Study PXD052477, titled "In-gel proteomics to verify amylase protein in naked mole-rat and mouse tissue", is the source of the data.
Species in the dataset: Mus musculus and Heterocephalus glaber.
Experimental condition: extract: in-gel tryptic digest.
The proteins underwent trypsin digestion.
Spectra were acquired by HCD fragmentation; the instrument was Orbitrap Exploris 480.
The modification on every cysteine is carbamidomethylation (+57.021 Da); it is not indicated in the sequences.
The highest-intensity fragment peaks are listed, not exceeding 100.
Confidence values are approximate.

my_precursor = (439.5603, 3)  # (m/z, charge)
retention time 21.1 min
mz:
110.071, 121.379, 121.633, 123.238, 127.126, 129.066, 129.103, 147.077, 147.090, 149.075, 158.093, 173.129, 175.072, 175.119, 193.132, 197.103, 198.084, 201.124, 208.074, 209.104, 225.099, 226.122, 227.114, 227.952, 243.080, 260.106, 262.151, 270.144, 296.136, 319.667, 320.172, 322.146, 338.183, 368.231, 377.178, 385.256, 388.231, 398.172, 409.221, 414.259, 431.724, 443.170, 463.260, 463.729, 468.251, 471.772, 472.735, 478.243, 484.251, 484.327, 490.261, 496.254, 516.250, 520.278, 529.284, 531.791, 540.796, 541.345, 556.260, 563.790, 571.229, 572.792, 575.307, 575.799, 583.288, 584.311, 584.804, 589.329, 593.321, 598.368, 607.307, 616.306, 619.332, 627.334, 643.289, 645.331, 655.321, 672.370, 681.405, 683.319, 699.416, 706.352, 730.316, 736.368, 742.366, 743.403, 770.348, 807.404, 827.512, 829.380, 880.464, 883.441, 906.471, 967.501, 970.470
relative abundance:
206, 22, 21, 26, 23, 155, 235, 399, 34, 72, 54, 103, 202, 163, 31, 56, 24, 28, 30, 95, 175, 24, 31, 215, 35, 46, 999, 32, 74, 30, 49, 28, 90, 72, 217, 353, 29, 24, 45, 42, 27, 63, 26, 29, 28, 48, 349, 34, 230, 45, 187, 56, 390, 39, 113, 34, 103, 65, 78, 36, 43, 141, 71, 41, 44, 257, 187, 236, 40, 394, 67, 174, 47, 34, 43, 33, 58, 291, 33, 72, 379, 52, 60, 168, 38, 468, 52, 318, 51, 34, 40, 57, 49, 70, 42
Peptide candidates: {"MQDDKTGGVPIR": "high"}
Chemical formula: C54H93N17O19S
Calculated monoisotopic mass: 1315.6554 Da
Error: +2.8 ppm
Explained intensity: 23%
Bonds covered: 10 of 11
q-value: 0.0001
Neutral mass: 1315.659 Da
Residues whose order the peaks leave open: P10-I11
Fragment annotation: 175.12 [y1], 385.26 [y3], 193.13 [y3++], 484.33 [y4], 541.35 [y5], 598.37 [y6], 699.42 [y7], 827.51 [y8], 414.26 [y8++], 471.77 [y9++], 529.28 [y10++], 593.32 [y11++], 260.11 [b2], 158.09 [y1-NH3], 368.23 [y3-NH3], 681.41 [y7-H2O], 463.26 [y9-NH3++], 520.28 [y10-H2O++], 584.31 [y11-H2O++], 584.80 [y11-NH3++], 243.08 [b2-NH3]
Further peaks fit a co-eluting peptide: SSLSHAM(ox)VIDSR, 3+, precursor 440.22. Ions: 175.07 [b2], 262.15 [y2], 377.18 [y3], 490.26 [y4], 583.29 [b6], 589.33 [y5], 730.32 [b7], 736.37 [y6], 807.40 [y7]